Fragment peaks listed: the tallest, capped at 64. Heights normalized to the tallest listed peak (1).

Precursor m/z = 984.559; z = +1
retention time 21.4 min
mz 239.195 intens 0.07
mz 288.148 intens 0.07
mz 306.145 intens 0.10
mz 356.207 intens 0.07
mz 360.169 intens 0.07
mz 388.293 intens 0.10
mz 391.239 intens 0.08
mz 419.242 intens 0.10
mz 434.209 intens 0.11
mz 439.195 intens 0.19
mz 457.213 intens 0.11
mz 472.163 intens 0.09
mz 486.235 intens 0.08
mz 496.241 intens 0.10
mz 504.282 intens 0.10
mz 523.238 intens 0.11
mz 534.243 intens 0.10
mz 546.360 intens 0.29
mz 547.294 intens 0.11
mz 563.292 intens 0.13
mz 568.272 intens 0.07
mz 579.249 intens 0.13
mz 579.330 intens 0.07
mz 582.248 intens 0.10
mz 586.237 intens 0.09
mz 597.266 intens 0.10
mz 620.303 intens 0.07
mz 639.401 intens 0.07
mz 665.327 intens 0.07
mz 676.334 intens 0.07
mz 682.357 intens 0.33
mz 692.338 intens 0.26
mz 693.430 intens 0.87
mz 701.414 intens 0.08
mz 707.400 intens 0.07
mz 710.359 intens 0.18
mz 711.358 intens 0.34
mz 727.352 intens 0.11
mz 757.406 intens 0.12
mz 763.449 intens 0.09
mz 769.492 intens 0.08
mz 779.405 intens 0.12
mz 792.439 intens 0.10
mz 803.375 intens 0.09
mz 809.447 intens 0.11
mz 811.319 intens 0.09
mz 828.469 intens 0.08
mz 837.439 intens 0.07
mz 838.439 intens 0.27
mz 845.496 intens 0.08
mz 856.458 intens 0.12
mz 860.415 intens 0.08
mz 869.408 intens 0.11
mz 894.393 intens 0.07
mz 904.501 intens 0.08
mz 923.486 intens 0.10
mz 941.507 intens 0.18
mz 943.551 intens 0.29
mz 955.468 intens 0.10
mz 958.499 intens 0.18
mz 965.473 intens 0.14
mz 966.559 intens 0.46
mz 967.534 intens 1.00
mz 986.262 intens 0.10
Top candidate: YQFTGIKK
ID confidence: 99%
Close rivals: none found
Modifications: none; Chemical formula: C47H73N11O12; Theoretical neutral mass: 983.5440 Da; Backbone bonds with an ion: 5 of 7; Precursor neutral mass: 983.552 Da; Residues the ladder does not order: Y1-Q2, T4-G5
Ion assignments:
388.293 → y3
546.360 → y5
693.430 → y6
439.195 → b3
597.266 → b5
710.359 → b6
838.439 → b7
579.249 → b5-H2O
692.338 → b6-H2O
682.357 → a6
966.559 → p-H2O
967.534 → p-NH3
306.145 → int FTG
434.209 → int QFTG

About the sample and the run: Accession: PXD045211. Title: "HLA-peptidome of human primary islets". Sample from Homo sapiens. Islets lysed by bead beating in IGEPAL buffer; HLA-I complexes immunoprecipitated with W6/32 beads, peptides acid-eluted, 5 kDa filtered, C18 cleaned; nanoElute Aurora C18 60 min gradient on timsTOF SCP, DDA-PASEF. Was there a digestion step? No, the peptides were measured without protease treatment. Recorded on timsTOF SCP.